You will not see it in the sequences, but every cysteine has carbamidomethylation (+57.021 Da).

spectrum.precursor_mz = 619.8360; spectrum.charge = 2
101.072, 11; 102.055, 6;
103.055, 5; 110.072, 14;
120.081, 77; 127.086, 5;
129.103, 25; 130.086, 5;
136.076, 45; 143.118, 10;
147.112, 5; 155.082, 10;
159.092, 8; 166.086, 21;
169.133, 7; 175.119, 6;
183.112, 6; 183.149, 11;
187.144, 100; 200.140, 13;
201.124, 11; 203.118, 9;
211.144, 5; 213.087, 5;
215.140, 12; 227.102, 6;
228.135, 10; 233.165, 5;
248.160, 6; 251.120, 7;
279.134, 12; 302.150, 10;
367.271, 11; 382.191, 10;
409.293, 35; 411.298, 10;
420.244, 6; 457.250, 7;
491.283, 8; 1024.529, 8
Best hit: TLGTDFIATATK
Confidence in the match: 90%
Alternative assignments: none found
PTMs: none | Molecular formula: C55H91N13O19 | Monoisotopic mass: 1237.6554 Da | Backbone bonds with an ion: 5 of 11 | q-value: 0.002
Peak assignments: 120.081 -> imm(F) | 129.103 -> y1-H2O | 130.086 -> y1-NH3 | 147.112 -> y1 | 187.144 -> a2 | 215.140 -> b2 | 248.160 -> y2 | 420.244 -> y4 | 491.283 -> y5 | 1024.529 -> y10

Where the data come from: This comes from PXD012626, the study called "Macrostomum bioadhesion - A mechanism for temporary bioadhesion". Sample origin: Macrostomum lignano. Sample details: strain: DV1. Digestion: trypsin. Instrument used: Q Exactive. Fragmentation used: HCD.